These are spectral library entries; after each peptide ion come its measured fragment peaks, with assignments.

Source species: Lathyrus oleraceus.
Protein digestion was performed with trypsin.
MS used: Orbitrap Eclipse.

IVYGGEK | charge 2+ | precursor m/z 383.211
72.081 | 96 Imm-V
84.044 | 3 Imm-E-H2O
84.081 | 17 Imm-K-NH3
86.096 | 75 Imm-L/I
87.055 | 3
102.055 | 3 Imm-E
120.081 | 3
129.102 | 26 y1-H2O
130.086 | 11 y1-NH3
136.075 | 42 Imm-Y
147.113 | 21 y1
185.165 | 94 a2
213.159 | 12 b2
216.098 | 6
226.082 | 8 internal-GGE-H2O
233.092 | 8
240.134 | 12
244.093 | 14 internal-GGE
249.160 | 17
250.118 | 4
258.145 | 44 y2-H2O
261.087 | 8
276.155 | 41 y2
277.155 | 10
278.113 | 38 internal-YGG
337.150 | 5
345.177 | 3
354.177 | 3
355.161 | 10
373.172 | 28 y4-NH3
390.131 | 7
390.198 | 55 y4
401.167 | 4
407.156 | 15 internal-YGGE
518.224 | 5
520.240 | 4
535.250 | 3 y5-H2O
536.234 | 10 y5-NH3
553.261 | 100 y5
666.344 | 47
Confidence: 90%

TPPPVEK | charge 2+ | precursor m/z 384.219
70.065 | 53 Imm-P
74.060 | 8 a1
84.044 | 6 Imm-E-H2O
84.081 | 12 Imm-K-NH3
86.096 | 8
98.060 | 6
120.081 | 16
126.055 | 4
127.087 | 4
129.102 | 14 y1-H2O
130.086 | 7 y1-NH3
140.071 | 5
147.113 | 10 y1
153.102 | 6
155.082 | 3
167.118 | 3 internal-PP-CO
169.134 | 5 internal-PV-CO
171.113 | 53 a2
175.119 | 5
195.113 | 4 internal-PP
197.129 | 4 internal-PV
199.108 | 12 b2
240.134 | 3
258.145 | 10 y2-H2O
276.156 | 11 y2
285.169 | 15 y5 2+
294.182 | 9 internal-PPV
326.172 | 7 internal-PVE
333.695 | 25 y6 2+
344.182 | 3
375.223 | 5 y3
390.199 | 4
423.224 | 14 internal-PPVE
441.235 | 21
472.277 | 34 y4
537.267 | 3
551.320 | 7 y5-H2O
569.330 | 100 y5
637.360 | 8
666.383 | 6 y6
Confidence: 99%

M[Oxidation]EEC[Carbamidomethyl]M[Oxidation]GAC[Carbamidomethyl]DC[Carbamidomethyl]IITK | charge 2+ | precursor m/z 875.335
127.708 | 5
129.102 | 13 y1-H2O
130.086 | 12 y1-NH3
133.043 | 6 Imm-C(cam)
147.113 | 16 y1
185.092 | 9
195.077 | 7
248.160 | 58 y2
249.091 | 16 a2
259.075 | 20 b2-H2O
277.086 | 40 b2
342.131 | 22 b3-CH4SO
361.245 | 47 y3
368.853 | 8
406.128 | 44 b3
421.130 | 10
436.099 | 8 internal-C[Carbamidomethyl]DC[Carbamidomethyl]
455.151 | 7
474.332 | 8 y4
566.160 | 13 b4
634.362 | 26 y5
659.252 | 19
672.774 | 17 y11 2+
749.385 | 12 y6
771.146 | 10
802.326 | 10
811.436 | 18
841.256 | 14 b7
843.324 | 10
909.419 | 54 y7
980.453 | 21 y8
1037.477 | 100 y9
1120.505 | 17
1184.503 | 31 y10
1280.548 | 31 y11-CH4SO
1344.549 | 32 y11
1473.596 | 13 y12
Confidence: 99%

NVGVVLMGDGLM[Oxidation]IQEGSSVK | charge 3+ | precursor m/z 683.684
120.081 | 14
129.102 | 16 y1-H2O
130.086 | 10 y1-NH3
136.075 | 17
141.102 | 12
147.113 | 15 y1
169.097 | 12
169.133 | 13
185.165 | 14 internal-VL-CO
186.124 | 100 a2
197.092 | 9 b2-NH3
211.144 | 11
213.160 | 11 internal-VL
214.119 | 69 b2
233.132 | 10
256.166 | 26 internal-VGV
271.140 | 37 b3
333.214 | 12 y3
342.214 | 13 a4
369.249 | 11 internal-GVVL
370.209 | 31 b4
469.278 | 16 b5
477.267 | 38 y5
565.336 | 12 b6-NH3
582.363 | 10 b6
588.296 | 8 y6-H2O
606.310 | 48 y6
716.353 | 13 y7-H2O
717.343 | 34 y7-NH3
734.364 | 64 y7
734.845 | 9
847.452 | 78 y8
930.487 | 27 y9-CH4SO
942.472 | 15 b10
994.486 | 51 y9
1100.593 | 8 y11-CH4SO
1164.591 | 15 y11
1272.639 | 15 y13-CH4SO
1336.640 | 31 y13
1467.680 | 13 y14
Confidence: 99%

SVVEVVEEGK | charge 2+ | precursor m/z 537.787
84.044 | 15 Imm-E-H2O
84.081 | 13 Imm-K-NH3
86.096 | 26
101.071 | 9
120.081 | 49
129.102 | 30 y1-H2O
136.076 | 7
147.113 | 10 y1
157.133 | 10
159.113 | 100 a2
173.129 | 10
185.129 | 6
187.108 | 31 b2
201.123 | 20 internal-VE-CO
204.134 | 10 y2
207.113 | 12
216.098 | 10
226.155 | 6
229.119 | 26 internal-VE
235.108 | 7
239.150 | 10
240.134 | 11
242.150 | 6
244.166 | 21
286.177 | 7 b3
315.167 | 8 y3-H2O
328.187 | 10 internal-VVE
333.177 | 14 y3
444.211 | 7 y4-H2O
450.199 | 8
462.220 | 16 y4
561.288 | 24 y5
660.356 | 46 y6
728.311 | 11
771.389 | 8 y7-H2O
789.398 | 43 y7
888.465 | 55 y8
890.445 | 9
961.480 | 6
971.467 | 20
Confidence: 99%

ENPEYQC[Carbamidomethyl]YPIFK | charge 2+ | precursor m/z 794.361
129.101 | 16 y1-H2O
130.085 | 13 y1-NH3
136.075 | 42 Imm-Y
147.112 | 16 y1
175.118 | 16
181.060 | 13
181.096 | 20
199.107 | 40 internal-PE-CO
226.081 | 38 b2-H2O
227.102 | 70 internal-PE
244.092 | 18 b2
292.129 | 33 internal-YQ
294.181 | 51 y2
390.166 | 22 internal-PEY
393.176 | 12
452.172 | 29
504.318 | 97 y4
518.224 | 19 internal-PEYQ
667.383 | 28 y5
672.819 | 93 y10 2+
747.393 | 15
827.412 | 62 y6
841.319 | 24 internal-PEYQC[Carbamidomethyl]Y
846.466 | 17
847.466 | 24
904.455 | 14
938.436 | 24 y7-NH3
945.535 | 17
946.539 | 25
955.469 | 45 y7
968.455 | 21
1018.493 | 29
1074.600 | 18
1082.495 | 26
1118.534 | 100 y8
1195.585 | 11
1232.627 | 27
1247.578 | 29 y9
1296.629 | 22
1344.633 | 40 y10
Confidence: 99%